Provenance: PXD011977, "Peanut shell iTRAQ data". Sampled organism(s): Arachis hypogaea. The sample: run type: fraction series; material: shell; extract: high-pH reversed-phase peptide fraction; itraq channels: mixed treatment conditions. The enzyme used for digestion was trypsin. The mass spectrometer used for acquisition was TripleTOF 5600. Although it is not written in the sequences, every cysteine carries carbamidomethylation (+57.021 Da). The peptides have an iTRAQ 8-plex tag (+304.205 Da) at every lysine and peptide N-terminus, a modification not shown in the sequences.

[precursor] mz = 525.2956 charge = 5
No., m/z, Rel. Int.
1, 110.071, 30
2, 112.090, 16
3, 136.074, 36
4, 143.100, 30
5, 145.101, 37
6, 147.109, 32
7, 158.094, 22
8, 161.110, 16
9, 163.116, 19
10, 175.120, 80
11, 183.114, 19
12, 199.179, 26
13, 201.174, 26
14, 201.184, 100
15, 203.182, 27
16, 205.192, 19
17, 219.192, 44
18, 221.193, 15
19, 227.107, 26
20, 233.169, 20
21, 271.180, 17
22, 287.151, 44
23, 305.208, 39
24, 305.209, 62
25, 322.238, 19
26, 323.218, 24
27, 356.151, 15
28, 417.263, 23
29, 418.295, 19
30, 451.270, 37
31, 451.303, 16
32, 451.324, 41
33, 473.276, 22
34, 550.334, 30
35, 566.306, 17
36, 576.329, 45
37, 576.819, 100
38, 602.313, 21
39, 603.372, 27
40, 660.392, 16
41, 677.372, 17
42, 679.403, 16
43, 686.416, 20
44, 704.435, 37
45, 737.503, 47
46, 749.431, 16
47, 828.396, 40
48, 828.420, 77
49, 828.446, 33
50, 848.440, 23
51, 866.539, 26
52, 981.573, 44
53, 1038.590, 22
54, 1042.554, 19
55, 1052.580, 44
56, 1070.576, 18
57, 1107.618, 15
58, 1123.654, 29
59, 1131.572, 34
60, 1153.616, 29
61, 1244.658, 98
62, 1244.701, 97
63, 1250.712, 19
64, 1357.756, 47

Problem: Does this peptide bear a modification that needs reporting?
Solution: Nope.

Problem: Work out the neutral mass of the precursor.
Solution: The expression (m/z − 1.00728) × 5 evaluates to 2621.442 Da.

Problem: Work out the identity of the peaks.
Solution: 158.09 y1-NH3, 175.12 y1, 305.21 cleaved tag, 473.28 y4, 576.82 b5(2+), 602.31 y5, 737.50 b1, 828.42 y7, 866.54 b2, 981.57 b3, 1038.59 b4, 1131.57 y9, 1244.66 y10, 1357.76 y11

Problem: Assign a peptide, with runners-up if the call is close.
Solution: KEDGNILLFRPEENALR
Estimated probability: 99%
Other possibilities: nothing close

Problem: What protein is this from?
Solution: Branched-chain-amino-acid aminotransferase (Ahy_B05g079749, A0A444ZAT6), residues 149 to 165.

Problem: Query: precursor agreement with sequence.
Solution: m/z calculated: 525.3023. Resulting error: -12.7 ppm.

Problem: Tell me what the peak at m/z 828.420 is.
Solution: m/z 828.420, ion y7, the last 7 residues (PEENALR), charge 1+.

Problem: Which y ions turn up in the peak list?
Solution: y1, y4, y5, y7, y9, y10 and y11.